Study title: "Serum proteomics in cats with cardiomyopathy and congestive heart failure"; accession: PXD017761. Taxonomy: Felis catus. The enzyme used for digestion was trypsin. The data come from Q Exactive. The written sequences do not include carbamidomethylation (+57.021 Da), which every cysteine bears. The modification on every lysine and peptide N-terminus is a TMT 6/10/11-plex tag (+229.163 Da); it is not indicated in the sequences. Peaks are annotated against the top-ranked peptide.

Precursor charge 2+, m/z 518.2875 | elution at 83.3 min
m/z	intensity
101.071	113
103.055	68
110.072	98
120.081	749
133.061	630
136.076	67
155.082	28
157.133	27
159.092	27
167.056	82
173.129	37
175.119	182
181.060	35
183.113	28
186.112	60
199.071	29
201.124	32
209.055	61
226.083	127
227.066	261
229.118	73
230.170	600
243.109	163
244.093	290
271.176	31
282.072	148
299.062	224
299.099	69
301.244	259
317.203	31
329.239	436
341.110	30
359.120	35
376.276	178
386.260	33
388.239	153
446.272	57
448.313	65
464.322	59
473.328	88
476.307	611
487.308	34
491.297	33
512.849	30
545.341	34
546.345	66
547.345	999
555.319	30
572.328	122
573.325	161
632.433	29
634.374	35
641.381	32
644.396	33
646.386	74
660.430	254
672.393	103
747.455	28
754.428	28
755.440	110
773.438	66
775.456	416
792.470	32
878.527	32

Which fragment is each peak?
y(1) +N = 133.061 | b(1) +V = 329.239 | b(2) +F = 476.307 | b(3) +A = 547.345 | b(4) +L = 660.430 | b(5) +D = 775.456 | y(2)-H2O = 243.109 | y(2)-NH3 = 244.093 | y(3)-NH3 = 359.120 | a(1) = 301.244 | a(2) = 448.313 | a(4) = 632.433 | internal-LD-CO = 201.124 | internal-LD = 229.118 | immonium Q = 101.071 | immonium F = 120.081 | intact tag = 230.170

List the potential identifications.
VFALDQN (98%)

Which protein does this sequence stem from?
C4a anaphylatoxin (A0ABI7YU38), residues 265 to 271.

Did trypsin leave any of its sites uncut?
None present.